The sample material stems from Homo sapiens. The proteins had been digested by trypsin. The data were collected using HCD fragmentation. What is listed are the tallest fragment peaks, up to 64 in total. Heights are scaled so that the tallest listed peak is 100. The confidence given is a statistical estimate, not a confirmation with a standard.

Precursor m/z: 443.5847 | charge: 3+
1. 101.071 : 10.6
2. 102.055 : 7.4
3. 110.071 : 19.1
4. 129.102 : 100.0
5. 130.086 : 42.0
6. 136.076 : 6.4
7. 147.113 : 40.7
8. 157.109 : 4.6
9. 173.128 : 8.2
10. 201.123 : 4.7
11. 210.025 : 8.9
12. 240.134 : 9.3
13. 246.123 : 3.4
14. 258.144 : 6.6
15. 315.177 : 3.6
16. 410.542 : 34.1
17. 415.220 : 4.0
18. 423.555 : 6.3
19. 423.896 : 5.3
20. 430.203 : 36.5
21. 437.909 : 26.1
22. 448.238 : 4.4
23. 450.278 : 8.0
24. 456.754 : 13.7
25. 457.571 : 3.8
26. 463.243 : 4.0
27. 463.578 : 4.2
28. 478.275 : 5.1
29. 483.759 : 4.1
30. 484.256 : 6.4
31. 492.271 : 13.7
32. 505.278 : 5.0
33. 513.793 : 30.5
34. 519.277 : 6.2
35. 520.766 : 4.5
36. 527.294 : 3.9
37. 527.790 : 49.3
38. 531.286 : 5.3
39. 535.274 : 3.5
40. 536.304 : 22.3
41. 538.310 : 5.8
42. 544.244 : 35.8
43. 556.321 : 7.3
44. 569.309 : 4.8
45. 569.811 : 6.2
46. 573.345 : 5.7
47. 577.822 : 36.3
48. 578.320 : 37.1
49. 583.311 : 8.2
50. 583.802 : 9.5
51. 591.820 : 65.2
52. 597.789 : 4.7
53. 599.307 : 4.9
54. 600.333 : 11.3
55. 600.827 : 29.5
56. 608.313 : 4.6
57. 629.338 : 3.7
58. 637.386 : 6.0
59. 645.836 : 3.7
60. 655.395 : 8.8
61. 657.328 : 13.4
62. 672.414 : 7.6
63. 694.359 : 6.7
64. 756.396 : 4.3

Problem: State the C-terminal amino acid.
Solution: K, lysine.

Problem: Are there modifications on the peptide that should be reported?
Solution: The answer is no.

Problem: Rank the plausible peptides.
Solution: RASDNLVRAAQK [almost certain]

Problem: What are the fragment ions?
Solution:
147.11 → y1
573.35 → y5
672.41 → y6
450.28 → y8++
315.18 → b3
430.20 → b4
544.24 → b5
657.33 → b6
756.40 → b7
456.75 → b8++
492.27 → b9++
527.79 → b10++
591.82 → b11++
129.10 → y1-H2O
130.09 → y1-NH3
258.14 → y2-NH3
556.32 → y5-NH3
655.40 → y6-NH3
577.82 → y11-H2O++
448.24 → b8-NH3++
483.76 → b9-NH3++
519.28 → b10-NH3++
583.31 → b11-NH3++
629.34 → a6
437.91 → prec-NH3+++
101.07 → Imm-Q
578.32 → y11-H2O++ 13C

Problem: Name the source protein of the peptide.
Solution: Talin-2 (TLN2, Q9Y4G6), residues 2466 to 2477.

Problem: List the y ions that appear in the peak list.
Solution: y1, y5, y6 and y8.

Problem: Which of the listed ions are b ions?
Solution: b3, b4, b5, b6, b7, b8, b9, b10 and b11.

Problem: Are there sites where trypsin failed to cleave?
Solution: n = 2; after R1 and R8.